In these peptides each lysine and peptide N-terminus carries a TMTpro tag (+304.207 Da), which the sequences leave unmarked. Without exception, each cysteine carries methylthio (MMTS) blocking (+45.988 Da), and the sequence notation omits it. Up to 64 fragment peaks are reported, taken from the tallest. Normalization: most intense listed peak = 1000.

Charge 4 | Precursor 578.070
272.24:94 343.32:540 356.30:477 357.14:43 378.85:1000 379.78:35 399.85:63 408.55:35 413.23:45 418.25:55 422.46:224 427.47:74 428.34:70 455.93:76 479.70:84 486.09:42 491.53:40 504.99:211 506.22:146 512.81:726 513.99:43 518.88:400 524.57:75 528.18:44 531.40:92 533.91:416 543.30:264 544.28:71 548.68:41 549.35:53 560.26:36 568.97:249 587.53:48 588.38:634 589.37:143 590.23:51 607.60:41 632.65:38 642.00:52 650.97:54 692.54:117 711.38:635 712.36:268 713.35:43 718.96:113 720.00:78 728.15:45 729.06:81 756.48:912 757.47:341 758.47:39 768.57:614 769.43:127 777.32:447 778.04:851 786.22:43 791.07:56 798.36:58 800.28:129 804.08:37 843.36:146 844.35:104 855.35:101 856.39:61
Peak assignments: 543.30: y5, 272.24: y5²⁺, 711.38: y7, 356.30: y7²⁺, 798.36: y8, 855.35: y9, 650.97: y13²⁺, 729.06: y15²⁺, 777.32: y16²⁺, 418.25: b1, 531.40: b2, 588.38: b3, 692.54: b11²⁺, 800.28: b14²⁺, 718.96: b12-H2O²⁺, 756.48: b5 or b13²⁺, 544.28: y5+i, 589.37: b3+i, 712.36: y7+i, 856.39: y9+i
Best candidate: LLGPAPGVSWTAGSPAPAEAR 0.99
Formula: C98[13C]7H166N26[15N]2O30; Theoretical neutral mass: 2308.2500 Da; Share of listed intensity explained: 39%; Backbone bonds with an ion: 11 of 20; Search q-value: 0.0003; Protein match: ALK tyrosine kinase receptor (ALK, Q9UM73); Taxon: Homo sapiens; Precursor neutral mass: 2308.251 Da; Order taken from the database: P4-A5, G7-V8, S9-T11, P15-A16, P17-R21

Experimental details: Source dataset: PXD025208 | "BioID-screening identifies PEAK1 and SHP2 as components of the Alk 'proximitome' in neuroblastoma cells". Source species: Homo sapiens. Streptavidin pull-down of biotinylated proteins, on-bead LysC/trypsin digestion, TMTpro 16-plex labelling, high-pH reversed-phase fractionation into 5 fractions; nanoLC C18 on Orbitrap Fusion Lumos, SPS-MS3 reporter quantitation. Recorded for this sample: strain: neuroblastoma cell line expressing inducible ALK-BirA*; material: cells; extract: streptavidin pull-down of biotinylated proteins. Proteolysis was carried out with trypsin. Instrument: Orbitrap Fusion Lumos, CID. Fragment m/z values are accurate only to about 0.5.